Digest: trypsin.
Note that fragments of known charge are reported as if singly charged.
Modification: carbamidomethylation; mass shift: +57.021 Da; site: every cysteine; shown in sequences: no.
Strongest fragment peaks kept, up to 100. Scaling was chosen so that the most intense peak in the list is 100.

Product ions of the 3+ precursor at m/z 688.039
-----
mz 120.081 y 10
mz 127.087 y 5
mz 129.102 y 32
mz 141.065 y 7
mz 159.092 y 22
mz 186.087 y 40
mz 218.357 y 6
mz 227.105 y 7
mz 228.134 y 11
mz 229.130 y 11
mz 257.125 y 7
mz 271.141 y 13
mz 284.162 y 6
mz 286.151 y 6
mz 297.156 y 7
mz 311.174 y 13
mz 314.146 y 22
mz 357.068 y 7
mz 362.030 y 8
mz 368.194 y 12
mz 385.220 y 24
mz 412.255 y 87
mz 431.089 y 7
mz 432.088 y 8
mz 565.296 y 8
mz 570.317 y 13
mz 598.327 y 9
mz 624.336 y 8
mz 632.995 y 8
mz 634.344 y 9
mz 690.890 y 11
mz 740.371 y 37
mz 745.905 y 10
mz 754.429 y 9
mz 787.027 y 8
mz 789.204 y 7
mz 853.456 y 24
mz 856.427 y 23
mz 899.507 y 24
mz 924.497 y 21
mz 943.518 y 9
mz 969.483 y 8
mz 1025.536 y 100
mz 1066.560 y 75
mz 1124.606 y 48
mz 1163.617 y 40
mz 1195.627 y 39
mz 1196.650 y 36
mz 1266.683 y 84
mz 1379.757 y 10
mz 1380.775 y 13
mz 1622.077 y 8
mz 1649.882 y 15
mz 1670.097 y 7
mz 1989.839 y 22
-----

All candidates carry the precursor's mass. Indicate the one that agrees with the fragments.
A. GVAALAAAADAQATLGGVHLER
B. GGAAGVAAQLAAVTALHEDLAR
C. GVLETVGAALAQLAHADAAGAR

GGAAGVAAQLAAVTALHEDLAR, listed as B.

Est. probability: 99%
Annotated peaks: 186.087 -> b3, 228.134 -> int(AGV), 229.130 -> y2-NH3, 257.125 -> b4, 271.141 -> int(AAQ), 286.151 -> a5, 314.146 -> b5, 598.327 -> y11++, 740.371 -> y6, 745.905 -> y14-NH3++, 853.456 -> y7, 924.497 -> y8, 1025.536 -> y9, 1124.606 -> y10, 1195.627 -> y11, 1266.683 -> y12, 1379.757 -> y13, 1649.882 -> y16